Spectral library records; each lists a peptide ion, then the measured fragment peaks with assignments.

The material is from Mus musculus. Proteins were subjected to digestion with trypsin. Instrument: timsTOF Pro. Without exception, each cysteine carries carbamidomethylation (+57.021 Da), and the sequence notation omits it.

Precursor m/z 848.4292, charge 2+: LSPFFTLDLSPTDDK
392.20 3 int(PFF)
417.24 1
445.25 2 b4
475.24 2
479.23 1 int(SPFF)
493.24 3 y9-H2O²⁺
564.32 3 a5
575.27 11 y5
592.31 5 b5
606.33 2 int(PFFTL)
644.29 1 y6-H2O
662.30 11 y6
675.35 1 b6-H2O
693.36 3 b6
721.35 4 int(PFFTLD)
775.38 7 y7
778.45 1
784.39 1
788.43 1 b7-H2O
807.45 3
834.44 1
850.44 2
890.41 14 y8
903.46 1 b8-H2O
921.47 3 b8
1003.49 8 y9
1104.54 12 y10
1251.61 8 y11
1398.69 2 y12
1477.72 9 y13-H2O
1495.74 100 y13
1498.74 1
1564.75 1 y14-H2O
1582.76 15 y14
1677.83 7
1695.85 18 precursor
1697.86 2
Certainty: near certain

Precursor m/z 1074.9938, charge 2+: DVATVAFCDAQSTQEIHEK
270.11 7
341.18 17
342.48 4
359.19 6 a4
369.18 33 b4-H2O
380.19 8 int(EIH)
387.19 13 b4
389.26 1
410.17 1
412.97 4
413.22 15
423.22 5
441.20 1
447.16 8
458.22 17
468.25 37 b5-H2O
478.21 3 int(VAFC)
486.25 8 b5
487.15 1
488.27 8
494.24 8
505.20 8
511.20 7
526.30 10 y4
539.28 43 b6-H2O
557.29 100 b6
559.29 4
560.50 3
562.23 9
569.26 8
575.23 5
601.52 1
605.30 16
606.29 4
636.67 1
648.31 6
655.34 20 y5
669.34 6
694.27 12
704.36 34 b7
710.45 1
723.82 7
768.83 7
769.47 1
783.39 10 y6
784.41 20
786.80 1
797.86 12
832.88 21
840.42 6
848.39 4
862.04 1
864.38 10 b8
874.40 10
881.49 2
884.44 8 y7
896.39 6
899.40 13
924.41 12
929.68 1
932.44 27 y16²⁺
933.93 6
954.43 5
971.48 28 y8
974.97 3
976.55 2
982.47 2
995.82 2
998.20 5
1017.49 9 y18²⁺
1019.47 3
1031.50 4
1032.22 6
1057.98 12
1077.35 4
1077.59 18
1079.39 4
1100.55 10
1102.55 9
1150.54 2
1153.56 6 y10-NH3
1158.51 4
1162.52 5
1170.57 18 y10
1179.52 9
1223.49 10
1233.52 8
1265.54 4 b12
1267.59 10 y11-H2O
1286.60 4
1319.90 2
1445.60 10
1504.69 9
1570.70 2
1592.70 2 y13
1663.74 71 y14
1667.75 12
1762.80 22 y15
1934.89 86 y17
2131.97 75
Certainty: near certain

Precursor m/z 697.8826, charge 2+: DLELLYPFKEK
229.12 3 b2
242.15 3
244.15 2
338.21 2
355.23 4
358.16 23 b3
366.15 2
373.23 5 int(PFK)
390.23 1
404.25 5 y3
408.19 2 int(YPF)
425.24 3
437.29 1
453.23 3 b4-H2O
454.30 5
462.76 1 y7²⁺
471.25 22 b4
502.27 2 int(PFKE)
521.23 2
536.28 4 int(YPFK)
539.31 2
551.32 4 y4
556.32 2
558.30 1
563.33 3
568.31 1
583.84 3
584.33 12 b5
630.36 1 y5-H2O
631.36 4 y10-H2O²⁺
633.36 5
636.34 1
648.37 63 y5
665.32 4
681.37 3
683.35 2
688.40 2
688.88 4 precursor-H2O²⁺
699.87 5
700.39 11
701.30 1
702.39 2
713.40 2
720.40 3
723.45 1
725.45 1
733.39 1
747.40 2 b6
778.42 2
791.47 1
794.44 1
811.43 60 y6
829.43 6
833.49 2
883.59 2
924.52 35 y7
942.52 14
1032.56 2
1037.60 26 y8
1041.59 5
1043.61 1
1054.57 1
1148.65 6 y9-H2O
1154.67 8
1166.64 7 y9
1248.66 3 b10
1266.71 3
1279.71 5 y10
1282.72 3
1377.76 5
1394.77 100
Certainty: near certain

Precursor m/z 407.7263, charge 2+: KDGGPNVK
244.13 2 b2
271.14 2
294.15 2
308.65 2
316.20 2
321.23 2
340.20 4
343.20 3 y3-NH3
352.20 2
357.69 3
358.17 4
361.50 3
369.69 4
376.71 4
379.19 3
382.17 3
386.16 3
387.23 4
390.70 2
392.17 6
393.23 2
396.15 2
399.22 14 precursor-NH3²⁺
413.18 4
422.70 4
424.14 2
425.21 2
436.69 2
440.25 2 y4-NH3
441.18 3
445.23 2
455.23 6 b5
457.28 7 y4
465.24 2
472.26 4
477.20 2
480.25 4
481.33 2
483.27 2
490.27 2
495.22 4
499.27 4
503.20 4
507.21 3
512.24 4
514.30 5 y5
517.74 3
523.22 11
524.25 7
529.30 4
534.23 6
535.33 4
539.15 6
539.73 3
540.25 6
543.24 2
544.28 2
552.24 16 b6-NH3
555.24 2
556.33 2
567.24 2
569.27 9 b6
571.32 28 y6
576.27 2
588.30 2
589.28 3
591.30 2
600.26 3
607.30 3
612.34 3
619.33 4
621.30 3
623.32 5
626.29 2
633.42 3
634.29 2
638.35 2
640.33 3
648.28 2
651.30 20 b7-NH3
653.26 3
659.32 3
661.18 2
663.31 3
666.28 3
668.33 11 b7
669.32 4 y7-NH3
683.28 3
686.35 100 y7
688.36 2
696.34 2
697.34 6
714.34 6
735.40 5
795.36 5
814.41 24
868.34 4
883.35 7
995.48 3
1211.58 2
Certainty: near certain